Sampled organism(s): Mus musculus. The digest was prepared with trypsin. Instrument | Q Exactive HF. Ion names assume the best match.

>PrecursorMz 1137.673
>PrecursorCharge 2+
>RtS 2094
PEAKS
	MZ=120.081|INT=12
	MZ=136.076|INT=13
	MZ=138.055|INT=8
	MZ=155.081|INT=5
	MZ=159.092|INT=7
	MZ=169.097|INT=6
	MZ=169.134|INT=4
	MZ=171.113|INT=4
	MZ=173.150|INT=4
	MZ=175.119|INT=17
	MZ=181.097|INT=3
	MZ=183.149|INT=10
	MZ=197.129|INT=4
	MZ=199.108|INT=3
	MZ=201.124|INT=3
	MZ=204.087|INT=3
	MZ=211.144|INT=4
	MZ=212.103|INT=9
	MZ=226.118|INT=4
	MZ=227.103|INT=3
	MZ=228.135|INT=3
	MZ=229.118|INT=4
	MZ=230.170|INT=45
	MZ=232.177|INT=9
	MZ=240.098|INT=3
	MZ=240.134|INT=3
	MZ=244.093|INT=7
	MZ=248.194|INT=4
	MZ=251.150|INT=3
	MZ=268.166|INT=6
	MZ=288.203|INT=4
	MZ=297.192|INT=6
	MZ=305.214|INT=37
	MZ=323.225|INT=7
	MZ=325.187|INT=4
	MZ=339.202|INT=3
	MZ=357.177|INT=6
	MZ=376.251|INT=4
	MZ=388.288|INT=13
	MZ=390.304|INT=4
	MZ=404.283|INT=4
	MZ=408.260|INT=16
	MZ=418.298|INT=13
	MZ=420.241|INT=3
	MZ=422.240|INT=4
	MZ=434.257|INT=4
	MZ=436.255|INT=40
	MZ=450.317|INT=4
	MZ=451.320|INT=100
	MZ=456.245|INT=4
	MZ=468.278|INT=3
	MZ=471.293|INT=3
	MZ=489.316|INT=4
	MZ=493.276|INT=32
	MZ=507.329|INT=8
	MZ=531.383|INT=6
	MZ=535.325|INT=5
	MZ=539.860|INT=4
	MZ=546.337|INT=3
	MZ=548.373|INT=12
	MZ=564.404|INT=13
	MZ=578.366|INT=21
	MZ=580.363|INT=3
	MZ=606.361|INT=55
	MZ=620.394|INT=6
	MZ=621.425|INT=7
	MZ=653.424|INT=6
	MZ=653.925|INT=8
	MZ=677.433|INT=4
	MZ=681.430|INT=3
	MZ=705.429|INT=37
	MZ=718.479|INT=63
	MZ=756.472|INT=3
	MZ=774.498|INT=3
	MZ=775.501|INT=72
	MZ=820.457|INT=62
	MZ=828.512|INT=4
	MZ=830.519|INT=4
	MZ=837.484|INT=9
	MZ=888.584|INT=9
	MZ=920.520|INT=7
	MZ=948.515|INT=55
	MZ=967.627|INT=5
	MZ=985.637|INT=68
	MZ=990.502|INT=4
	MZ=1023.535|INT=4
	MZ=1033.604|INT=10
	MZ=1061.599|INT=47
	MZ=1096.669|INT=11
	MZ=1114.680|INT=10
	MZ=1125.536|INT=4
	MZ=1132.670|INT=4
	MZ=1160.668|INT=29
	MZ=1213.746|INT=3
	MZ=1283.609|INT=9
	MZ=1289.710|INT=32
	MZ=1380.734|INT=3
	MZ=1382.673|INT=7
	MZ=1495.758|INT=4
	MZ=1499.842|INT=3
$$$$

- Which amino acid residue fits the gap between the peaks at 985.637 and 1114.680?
  Difference 129.043, in line with glutamate (E) (residue mass 129.043).

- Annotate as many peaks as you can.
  {"int(GP)": 155.081, "int(GL)": 171.113, "int(PL-CO)": 183.149, "int(EP-CO)": 199.108, "int(VE-CO)": 201.124, "int(PL)": 211.144, "int(GPG)": 212.103, "int(EP)": 227.103, "int(VE)": 229.118, "int(DQ)": 244.093, "int(PLG)": 268.166, "cleaved tag": 305.214, "int(LGPG)": 325.187, "int(DQL)": 357.177, "a1": 408.260, "int(PLGPG)": 422.240, "b1": 436.255, "y1": 451.320, "int(LVDQ)": 456.245, "b2": 493.276, "int(PLGPGI)": 535.325, "y2": 564.404, "a3": 578.366, "b3": 606.361, "y3": 621.425, "a4": 677.433, "b4": 705.429, "y4": 718.479, "y5": 775.501, "b5": 820.457, "y6": 888.584, "a6": 920.520, "b6": 948.515, "y7": 985.637, "a7": 1033.604, "b7": 1061.599, "y8-H2O": 1096.669, "y8": 1114.680, "a8": 1132.670, "b8": 1160.668, "y9": 1213.746, "b9": 1289.710, "b11": 1499.842}

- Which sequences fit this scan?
  - [TMTpro]-MGLVDQLVEPLGPGIK[TMTpro]	almost certain

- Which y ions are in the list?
  y1, y2, y3, y4, y5, y6, y7, y8 and y9.

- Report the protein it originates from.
  Trifunctional enzyme subunit alpha, mitochondrial (Hadha, Q8BMS1), residues 215 to 230.

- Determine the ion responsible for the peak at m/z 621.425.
  Ion: y3. m/z: 621.425. Corresponds to the last 3 residues (GIK), charge 1+.